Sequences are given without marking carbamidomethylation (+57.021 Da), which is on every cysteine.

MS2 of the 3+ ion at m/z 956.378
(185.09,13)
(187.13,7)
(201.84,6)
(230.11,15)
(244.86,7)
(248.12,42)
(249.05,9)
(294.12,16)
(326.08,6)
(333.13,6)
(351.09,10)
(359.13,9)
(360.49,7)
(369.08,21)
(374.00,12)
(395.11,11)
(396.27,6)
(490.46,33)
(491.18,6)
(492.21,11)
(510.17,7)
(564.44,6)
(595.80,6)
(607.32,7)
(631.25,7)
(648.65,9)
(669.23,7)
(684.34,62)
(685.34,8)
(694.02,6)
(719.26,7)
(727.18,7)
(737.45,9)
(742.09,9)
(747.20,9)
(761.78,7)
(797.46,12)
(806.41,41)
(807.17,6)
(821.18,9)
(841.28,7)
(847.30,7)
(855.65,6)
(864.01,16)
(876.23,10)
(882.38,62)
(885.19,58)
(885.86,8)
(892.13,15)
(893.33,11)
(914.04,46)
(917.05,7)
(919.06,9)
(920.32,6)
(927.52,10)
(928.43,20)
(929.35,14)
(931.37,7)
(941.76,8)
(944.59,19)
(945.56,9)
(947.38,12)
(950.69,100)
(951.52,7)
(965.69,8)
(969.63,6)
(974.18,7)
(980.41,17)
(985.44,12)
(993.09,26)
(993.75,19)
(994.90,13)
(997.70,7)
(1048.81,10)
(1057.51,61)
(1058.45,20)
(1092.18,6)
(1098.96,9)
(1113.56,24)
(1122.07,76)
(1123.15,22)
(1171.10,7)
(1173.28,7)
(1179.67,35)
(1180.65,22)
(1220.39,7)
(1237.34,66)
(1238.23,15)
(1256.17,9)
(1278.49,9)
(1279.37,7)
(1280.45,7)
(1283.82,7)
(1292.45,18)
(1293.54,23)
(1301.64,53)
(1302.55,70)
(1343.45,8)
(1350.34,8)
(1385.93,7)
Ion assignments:
* 185.09 = y1
* 248.12 = b2-H2O
* 333.13 = y2-H2O
* 351.09 = y2
* 395.11 = b3
* 492.21 = b4-H2O
* 510.17 = b4
* 607.32 = b5-H2O
* 684.34 = y12^2
* 737.45 = y5
* 742.09 = y13^2 or b12-H2O^2
* 797.46 = y14-H2O^2
* 806.41 = y14^2
* 864.01 = y15^2
* 928.43 = y16^2
* 944.59 = b17^2
* 950.69 = precursor-H2O^3
* 980.41 = y7
* 993.09 = y17^2
* 1057.51 = y18^2
* 1122.07 = y19^2
* 1179.67 = y20^2
* 1237.34 = y21^2
* 1278.49 = y11-H2O
* 1279.37 = y11-H2O M+1
* 1301.64 = y22^2
Candidate: EK(+8)EDDEEEEDEDASGGDQDQEER(+10)R(+10)
Probability correct: 99%
Other contenders: none in contention
Mods: a heavy SILAC label on K2, a heavy SILAC label on R23 and a heavy SILAC label on R24
Elemental formula: C89[13C]18H163N23[15N]10O58
Calculated monoisotopic mass: 2866.1127 Da
Intensity explained: 44%
Protein match: Double-strand-break repair protein rad21 homolog (RAD21, O60216)
Taxon: Homo sapiens
Order not shown by the fragments: E1-K2, E11-D12, A13-D17, Q18-D19, Q20-E22

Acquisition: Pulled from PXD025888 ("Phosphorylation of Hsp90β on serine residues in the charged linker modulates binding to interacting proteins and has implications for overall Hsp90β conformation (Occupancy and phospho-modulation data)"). The biological material was derived from Homo sapiens. Spectra were acquired on Orbitrap Fusion. Fragment tolerance: 0.5 m/z.